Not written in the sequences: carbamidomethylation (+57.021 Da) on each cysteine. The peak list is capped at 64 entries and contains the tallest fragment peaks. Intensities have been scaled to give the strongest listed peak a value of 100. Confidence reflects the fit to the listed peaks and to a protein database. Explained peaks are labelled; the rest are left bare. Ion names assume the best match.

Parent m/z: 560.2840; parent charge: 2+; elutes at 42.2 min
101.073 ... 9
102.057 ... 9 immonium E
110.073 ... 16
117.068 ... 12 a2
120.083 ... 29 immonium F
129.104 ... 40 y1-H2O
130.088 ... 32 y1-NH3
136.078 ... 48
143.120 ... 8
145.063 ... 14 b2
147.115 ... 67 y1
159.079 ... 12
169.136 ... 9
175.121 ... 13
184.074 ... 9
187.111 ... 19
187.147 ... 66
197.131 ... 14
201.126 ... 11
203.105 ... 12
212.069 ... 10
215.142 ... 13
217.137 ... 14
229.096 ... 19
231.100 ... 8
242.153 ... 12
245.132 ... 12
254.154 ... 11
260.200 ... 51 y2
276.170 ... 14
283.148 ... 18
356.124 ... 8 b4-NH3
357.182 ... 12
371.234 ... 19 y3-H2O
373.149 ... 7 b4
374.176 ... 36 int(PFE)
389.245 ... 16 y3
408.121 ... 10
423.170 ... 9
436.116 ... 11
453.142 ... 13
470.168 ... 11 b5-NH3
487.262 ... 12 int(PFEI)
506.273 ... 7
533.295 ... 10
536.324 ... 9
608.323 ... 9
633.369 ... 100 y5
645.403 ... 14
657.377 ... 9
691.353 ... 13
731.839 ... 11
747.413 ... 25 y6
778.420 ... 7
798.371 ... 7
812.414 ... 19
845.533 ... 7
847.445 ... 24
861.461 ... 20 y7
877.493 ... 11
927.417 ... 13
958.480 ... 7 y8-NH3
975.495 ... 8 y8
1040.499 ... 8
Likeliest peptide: GSNNNPFEIK
Conf.: 99%
Alternative assignments: none
Elemental formula: C48H74N14O17
Matched intensity: 46%
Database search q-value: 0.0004
Protein: Protein DltD (dltD, A0AAW8RDK0)
Protein positions: 258-267
Protein's organism: Carnobacterium divergens
Measured neutral mass: 1118.553 Da
Residues whose order the peaks leave open: G1-S2, P6-F7

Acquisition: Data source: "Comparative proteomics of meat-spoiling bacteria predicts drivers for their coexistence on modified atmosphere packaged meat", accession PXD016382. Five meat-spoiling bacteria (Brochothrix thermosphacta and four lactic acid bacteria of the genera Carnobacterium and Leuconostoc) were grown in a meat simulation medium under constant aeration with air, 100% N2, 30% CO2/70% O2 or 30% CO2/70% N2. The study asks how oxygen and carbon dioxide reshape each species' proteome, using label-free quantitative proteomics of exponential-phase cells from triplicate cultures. Conditions of this sample: material: bacterial cells; medium: meat simulation medium; time: exponential growth phase. The digestion used trypsin. Instrument used: Q Exactive HF-X. Fragmentation used: HCD.